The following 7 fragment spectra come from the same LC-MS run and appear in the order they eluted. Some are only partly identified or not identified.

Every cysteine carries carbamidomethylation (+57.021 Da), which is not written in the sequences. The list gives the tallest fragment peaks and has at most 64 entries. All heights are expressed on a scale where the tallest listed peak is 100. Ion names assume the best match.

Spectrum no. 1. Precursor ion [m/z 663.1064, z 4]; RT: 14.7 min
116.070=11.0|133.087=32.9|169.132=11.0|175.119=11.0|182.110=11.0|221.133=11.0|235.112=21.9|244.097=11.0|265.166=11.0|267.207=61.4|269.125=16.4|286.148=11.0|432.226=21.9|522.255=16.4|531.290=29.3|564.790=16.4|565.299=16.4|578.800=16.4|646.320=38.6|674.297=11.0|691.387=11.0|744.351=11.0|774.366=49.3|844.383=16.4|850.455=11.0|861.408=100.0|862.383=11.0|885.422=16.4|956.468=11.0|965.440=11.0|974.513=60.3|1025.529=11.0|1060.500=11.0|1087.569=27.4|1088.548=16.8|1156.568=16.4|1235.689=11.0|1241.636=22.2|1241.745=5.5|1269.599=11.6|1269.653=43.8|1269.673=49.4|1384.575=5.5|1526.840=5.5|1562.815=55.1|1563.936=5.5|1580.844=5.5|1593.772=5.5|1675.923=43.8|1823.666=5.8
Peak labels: 175.119 is y1; 432.226 is y3; 531.290 is y4; 646.320 is y5; 774.366 is y6; 861.408 is y7; 974.513 is y8; 1087.569 is y9; 286.148 is b2; 885.422 is b7; 522.255 is b9^2; 1156.568 is b10; 578.800 is b10^2; 1269.653 is b11; 1562.815 is b14; 1675.923 is b15; 844.383 is y7-NH3; 956.468 is y8-H2O; 269.125 is b2-NH3; 244.097 is int(QD)
Best hit: ERDAHYLTGLLPPVILSQDVQER
Est. probability: 99%

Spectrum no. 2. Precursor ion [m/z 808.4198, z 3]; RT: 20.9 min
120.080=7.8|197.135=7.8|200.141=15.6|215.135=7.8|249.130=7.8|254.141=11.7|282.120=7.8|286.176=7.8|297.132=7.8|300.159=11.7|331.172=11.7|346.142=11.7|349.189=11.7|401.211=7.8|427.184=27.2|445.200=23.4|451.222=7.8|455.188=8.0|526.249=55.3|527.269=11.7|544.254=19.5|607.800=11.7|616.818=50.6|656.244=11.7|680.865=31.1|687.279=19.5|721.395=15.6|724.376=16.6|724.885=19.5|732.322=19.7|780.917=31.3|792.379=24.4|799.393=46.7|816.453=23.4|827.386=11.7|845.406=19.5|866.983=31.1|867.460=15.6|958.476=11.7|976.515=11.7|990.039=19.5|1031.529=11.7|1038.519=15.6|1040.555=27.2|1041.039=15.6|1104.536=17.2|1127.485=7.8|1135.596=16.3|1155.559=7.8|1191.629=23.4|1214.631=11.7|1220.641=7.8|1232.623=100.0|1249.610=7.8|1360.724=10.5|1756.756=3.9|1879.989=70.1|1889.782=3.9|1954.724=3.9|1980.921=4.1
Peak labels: 721.395 is y6; 1038.519 is y9; 1135.596 is y10; 1232.623 is y11; 616.818 is y11^2; 1360.724 is y12; 680.865 is y12^2; 724.376 is y13^2; 780.917 is y14^2; 816.453 is y15^2; 866.983 is y16^2; 1879.989 is y17; 990.039 is y18^2; 1040.555 is y19^2; 445.200 is b4; 544.254 is b5; 792.379 is b7; 976.515 is b9; 1191.629 is b11; 1214.631 is y11-H2O; 607.800 is y11-H2O^2; 1031.529 is y19-H2O^2; 427.184 is b4-H2O; 526.249 is b5-H2O; 845.406 is b8-H2O; 958.476 is b9-H2O; 286.176 is int(TAL); 120.080 is imm F; 724.885 is y13^2 M+1
Best hit: DDITVFTALSKPPTSEFVNVSR
Est. probability: 99%

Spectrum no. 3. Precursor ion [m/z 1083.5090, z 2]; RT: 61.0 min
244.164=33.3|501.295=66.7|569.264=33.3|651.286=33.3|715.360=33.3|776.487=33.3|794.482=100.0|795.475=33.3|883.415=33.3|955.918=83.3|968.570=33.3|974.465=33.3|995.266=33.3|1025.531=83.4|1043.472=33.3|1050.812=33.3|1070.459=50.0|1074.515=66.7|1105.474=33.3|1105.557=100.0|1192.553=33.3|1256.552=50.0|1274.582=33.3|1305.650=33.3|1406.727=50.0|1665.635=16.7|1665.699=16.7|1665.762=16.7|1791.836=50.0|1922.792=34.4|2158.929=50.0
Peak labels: 244.164 is y2; 501.295 is y5; 794.482 is y8; 1105.557 is y11; 1192.553 is y12; 1305.650 is y13; 1406.727 is y14; 1791.836 is y17; 974.465 is b9; 1665.699 is b16; 1922.792 is b19; 776.487 is y8-H2O; 1043.472 is b10-H2O; 1274.582 is b13-H3PO4; 1074.515 is prec-H2O^2; 795.475 is y8 M+1
Best hit: LSSSPQCTLSGSS(ph)PPVGSLPK
Est. probability: 55%
Alternative assignments: LSSSPQCTLS(ph)GSSPPVGSLPK (prob. 25%); LSSSPQCTLSGS(ph)SPPVGSLPK (prob. 10%)

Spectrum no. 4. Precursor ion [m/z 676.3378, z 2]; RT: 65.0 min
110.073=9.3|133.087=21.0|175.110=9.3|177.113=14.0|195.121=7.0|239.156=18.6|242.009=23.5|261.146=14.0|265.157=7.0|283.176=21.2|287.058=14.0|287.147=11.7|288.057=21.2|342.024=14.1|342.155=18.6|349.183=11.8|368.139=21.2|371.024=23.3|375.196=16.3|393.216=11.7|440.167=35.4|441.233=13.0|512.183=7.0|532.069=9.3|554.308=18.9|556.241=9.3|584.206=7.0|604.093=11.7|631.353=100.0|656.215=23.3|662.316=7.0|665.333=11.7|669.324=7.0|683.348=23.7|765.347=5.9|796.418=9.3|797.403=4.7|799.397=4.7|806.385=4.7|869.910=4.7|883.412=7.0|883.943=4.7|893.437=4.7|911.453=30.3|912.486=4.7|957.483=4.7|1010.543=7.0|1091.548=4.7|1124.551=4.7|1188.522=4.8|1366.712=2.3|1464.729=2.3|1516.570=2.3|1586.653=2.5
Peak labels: 261.146 is y2; 554.308 is y5; 683.348 is y6; 796.418 is y7; 911.453 is y8; 1010.543 is y9; 342.155 is b3; 441.233 is b4; 556.241 is b5; 669.324 is b6; 1091.548 is b10; 665.333 is y6-H2O; 893.437 is y8-H2O; 1188.522 is b11-NH3; 110.073 is imm H
Best hit: (pyro)-QMVVDIEGHVNK
Est. probability: 99%

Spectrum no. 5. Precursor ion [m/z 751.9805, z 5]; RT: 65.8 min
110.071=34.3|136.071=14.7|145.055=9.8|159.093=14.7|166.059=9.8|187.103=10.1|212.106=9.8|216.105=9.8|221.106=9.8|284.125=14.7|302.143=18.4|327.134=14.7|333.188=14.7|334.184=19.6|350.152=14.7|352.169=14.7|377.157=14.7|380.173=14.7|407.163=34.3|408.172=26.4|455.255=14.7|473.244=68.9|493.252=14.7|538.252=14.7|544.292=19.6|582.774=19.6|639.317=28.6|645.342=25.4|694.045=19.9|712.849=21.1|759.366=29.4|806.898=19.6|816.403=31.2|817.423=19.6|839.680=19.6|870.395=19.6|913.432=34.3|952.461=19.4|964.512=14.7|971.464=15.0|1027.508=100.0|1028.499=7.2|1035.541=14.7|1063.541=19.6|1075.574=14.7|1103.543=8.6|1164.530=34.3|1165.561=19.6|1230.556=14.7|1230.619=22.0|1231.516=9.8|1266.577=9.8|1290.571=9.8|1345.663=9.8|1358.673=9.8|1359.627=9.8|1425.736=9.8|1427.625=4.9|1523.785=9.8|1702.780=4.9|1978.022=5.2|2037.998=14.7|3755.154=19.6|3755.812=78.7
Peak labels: 473.244 is y4; 544.292 is y5; 645.342 is y6; 759.366 is y8; 816.403 is y9; 913.432 is y10; 1027.508 is y12; 1164.530 is y13; 582.774 is y13^2; 712.849 is y15^2; 1523.785 is y16; 1063.541 is y22^2; 187.103 is b2; 302.143 is b3; 538.252 is b5; 639.317 is b6; 1230.556 is b10; 1358.673 is b11; 952.461 is y11-H2O; 284.125 is b3-H2O; 1427.625 is b12-H2O; 806.898 is b14-H2O^2; 3755.812 is prec; 212.106 is int(GGP); 334.184 is int(HPV); 350.152 is int(YW); 407.163 is int(PDGH); 110.071 is imm H; 159.093 is imm W; 1028.499 is y12 M+1
Best hit: VSDVHTLYWEQSGKPDGHPVVFLHGGPGGGTAPSNR
Est. probability: 90%

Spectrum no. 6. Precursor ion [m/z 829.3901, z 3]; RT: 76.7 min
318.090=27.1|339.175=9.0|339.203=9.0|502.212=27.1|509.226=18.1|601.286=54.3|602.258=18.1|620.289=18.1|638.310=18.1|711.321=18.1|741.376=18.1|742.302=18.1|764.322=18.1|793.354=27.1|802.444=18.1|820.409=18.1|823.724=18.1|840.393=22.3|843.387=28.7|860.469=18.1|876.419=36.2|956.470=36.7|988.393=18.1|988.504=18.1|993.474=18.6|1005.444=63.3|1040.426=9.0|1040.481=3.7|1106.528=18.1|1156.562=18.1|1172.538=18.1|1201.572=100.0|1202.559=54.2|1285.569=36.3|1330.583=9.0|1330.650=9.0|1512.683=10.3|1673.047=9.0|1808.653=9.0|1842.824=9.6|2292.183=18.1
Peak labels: 620.289 is y5; 876.419 is y7; 1005.444 is y8; 1201.572 is y10; 601.286 is y10^2; 1330.583 is y11; 318.090 is b3; 502.212 is b5; 843.387 is b9; 956.470 is b10; 1156.562 is b12; 1285.569 is b13; 1512.683 is y13-H2O; 711.321 is b8-H2O; 823.724 is prec-NH3^3; 1202.559 is y10 M+1
Best hit: SDDLAGGLNIEAEPVEQQEENTK
Est. probability: 90%

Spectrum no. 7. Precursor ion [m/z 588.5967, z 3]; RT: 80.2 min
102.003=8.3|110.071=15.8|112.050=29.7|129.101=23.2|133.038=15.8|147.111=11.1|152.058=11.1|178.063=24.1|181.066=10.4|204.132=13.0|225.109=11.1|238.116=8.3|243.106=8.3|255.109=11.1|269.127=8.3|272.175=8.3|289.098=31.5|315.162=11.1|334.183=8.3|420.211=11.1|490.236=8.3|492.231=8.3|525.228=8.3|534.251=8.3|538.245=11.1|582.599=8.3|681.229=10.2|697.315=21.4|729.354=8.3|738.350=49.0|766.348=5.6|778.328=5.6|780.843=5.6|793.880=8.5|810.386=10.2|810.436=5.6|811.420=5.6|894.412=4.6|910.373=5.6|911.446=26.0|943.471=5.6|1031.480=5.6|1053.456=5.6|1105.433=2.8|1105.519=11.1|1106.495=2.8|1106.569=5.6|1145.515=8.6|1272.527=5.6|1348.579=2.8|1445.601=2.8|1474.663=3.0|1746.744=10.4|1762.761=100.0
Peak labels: 147.111 is y1; 204.132 is y2; 420.211 is y4; 534.251 is y5; 697.315 is y6; 810.386 is y7; 911.446 is y8; 1105.519 is y10; 738.350 is y15^2; 289.098 is b2; 780.843 is b15^2; 129.101 is y1-H2O; 315.162 is y3-H2O; 894.412 is y8-NH3; 1031.480 is y9-NH3; 729.354 is y15-H2O^2; 793.880 is y16-NH3^2; 525.228 is b11-H2O^2; 133.038 is a1; 582.599 is prec-H2O^3; 243.106 is int(QGG); 110.071 is imm H
Best hit: CQGGANAGHTIYNSEGK
Est. probability: 99%

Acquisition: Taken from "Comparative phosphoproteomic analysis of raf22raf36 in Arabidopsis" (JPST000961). Organism: Arabidopsis thaliana. The protease here was trypsin. Which instrument? TripleTOF 5600.